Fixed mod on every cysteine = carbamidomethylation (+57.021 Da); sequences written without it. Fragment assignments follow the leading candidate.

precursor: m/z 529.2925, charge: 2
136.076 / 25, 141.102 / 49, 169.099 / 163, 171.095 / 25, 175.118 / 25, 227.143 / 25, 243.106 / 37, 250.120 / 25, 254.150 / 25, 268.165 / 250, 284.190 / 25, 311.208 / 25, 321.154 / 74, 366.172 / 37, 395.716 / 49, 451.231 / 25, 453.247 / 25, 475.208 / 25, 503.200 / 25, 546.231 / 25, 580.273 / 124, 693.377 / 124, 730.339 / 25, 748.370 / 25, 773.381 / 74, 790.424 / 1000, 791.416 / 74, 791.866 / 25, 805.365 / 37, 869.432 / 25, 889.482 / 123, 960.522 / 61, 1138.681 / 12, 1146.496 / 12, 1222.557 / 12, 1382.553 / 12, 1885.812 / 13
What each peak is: 175.118 = y1; 580.273 = y5; 693.377 = y6; 790.424 = y7; 395.716 = y7++; 889.482 = y8; 960.522 = y9; 169.099 = b2; 268.165 = b3; 321.154 = y2-NH3; 773.381 = y7-NH3; 141.102 = a2; 453.247 = internal-PLGAN; 136.076 = Imm-Y
Plausible peptides:
1. PAVPLGANYR (secure)
Modifications: none
Calculated mass: 1056.5716 Da
Bonds covered: 6 of 9
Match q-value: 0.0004
Order not fixed by the main ion series: G6-Y9

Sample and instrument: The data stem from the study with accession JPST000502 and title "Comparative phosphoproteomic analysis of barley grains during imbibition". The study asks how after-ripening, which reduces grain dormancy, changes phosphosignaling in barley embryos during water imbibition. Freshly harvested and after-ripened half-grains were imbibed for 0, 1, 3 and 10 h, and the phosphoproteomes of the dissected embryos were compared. Conditions of this sample: organism: Hordeum vulgare; strain: Golden Promise; material: embryo; extract: phosphopeptide enrichment (HAMMOC, titania). Protease for the digest: trypsin. For these measurements the instrument was TripleTOF 5600.